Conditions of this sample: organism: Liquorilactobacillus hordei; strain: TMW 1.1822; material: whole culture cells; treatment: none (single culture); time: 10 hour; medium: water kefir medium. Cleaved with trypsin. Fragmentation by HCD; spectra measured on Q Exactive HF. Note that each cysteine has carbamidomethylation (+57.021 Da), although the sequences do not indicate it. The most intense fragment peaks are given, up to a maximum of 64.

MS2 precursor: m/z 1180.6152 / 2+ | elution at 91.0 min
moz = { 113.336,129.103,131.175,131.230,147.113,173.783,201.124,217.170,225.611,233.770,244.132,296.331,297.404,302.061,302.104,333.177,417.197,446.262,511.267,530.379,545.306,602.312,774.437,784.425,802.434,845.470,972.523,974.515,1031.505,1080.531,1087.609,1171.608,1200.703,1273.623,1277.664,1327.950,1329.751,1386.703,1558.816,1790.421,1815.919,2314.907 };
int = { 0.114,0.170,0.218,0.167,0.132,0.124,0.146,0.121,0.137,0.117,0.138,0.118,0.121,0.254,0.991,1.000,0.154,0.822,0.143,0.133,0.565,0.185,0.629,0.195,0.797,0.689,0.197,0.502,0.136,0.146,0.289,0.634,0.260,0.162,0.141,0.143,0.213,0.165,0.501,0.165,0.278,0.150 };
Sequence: ISTDKGTVNDEIIEATQVIGEK 99%
Chemical formula: C100H170N26O39; Mass error: +1.7 ppm; Matched intensity: 67%; Bond coverage: 14 of 21; Protein: Elongation factor Ts (tsf, A0A3Q8CM13); Organism: Liquorilactobacillus hordei; Order not fixed by the main ion series: I1-S2, T3-D4, K5-G6, T7-V8, N9-D10, T16-Q17, G20-E21
What each peak is: 129.103: y(1)-H2O; 147.113: y(1); 201.124: b(2); 244.132: int. DK; 333.177: y(3); 417.197: b(4); 446.262: y(4); 602.312: b(6); 774.437: y(7); 784.425: b(8)-H2O; 802.434: b(8); 845.470: y(8); 972.523: y(18)²⁺; 974.515: y(9); 1031.505: b(10); 1087.609: y(10); 1171.608: p-H2O²⁺; 1200.703: y(11); 1273.623: b(12); 1329.751: y(12); 1386.703: b(13); 1558.816: y(14); 1815.919: b(17)